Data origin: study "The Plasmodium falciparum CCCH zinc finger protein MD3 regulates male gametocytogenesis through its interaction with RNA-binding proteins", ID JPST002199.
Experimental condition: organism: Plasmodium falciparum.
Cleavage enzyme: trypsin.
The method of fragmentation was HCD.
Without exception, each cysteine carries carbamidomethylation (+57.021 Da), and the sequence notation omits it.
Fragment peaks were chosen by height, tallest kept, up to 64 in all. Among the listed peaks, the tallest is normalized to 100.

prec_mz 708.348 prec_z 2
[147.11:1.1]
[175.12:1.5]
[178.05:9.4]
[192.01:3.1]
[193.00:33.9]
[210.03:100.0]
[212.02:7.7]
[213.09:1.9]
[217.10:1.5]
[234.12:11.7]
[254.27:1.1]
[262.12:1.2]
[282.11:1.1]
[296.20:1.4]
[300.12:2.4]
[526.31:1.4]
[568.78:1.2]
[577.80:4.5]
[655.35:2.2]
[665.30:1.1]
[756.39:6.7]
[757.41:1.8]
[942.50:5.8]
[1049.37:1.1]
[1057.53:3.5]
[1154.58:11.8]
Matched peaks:
y1 175.12
y4 526.31
y5 655.35
y6 756.39
y8 942.50
y9 1057.53
y10 1154.58
y10^2 577.80
b2 262.12
y10-H2O^2 568.78
a2 234.12
internal PDS-H2O 282.11
internal PDS 300.12
Best match: NFPDSVTETHLR (0.99)
Formula: C61H94N18O21
Matched intensity: 25%
Measured neutral mass: 1414.681 Da
Order taken from the database: N1-F2, S5-V6, T9-L11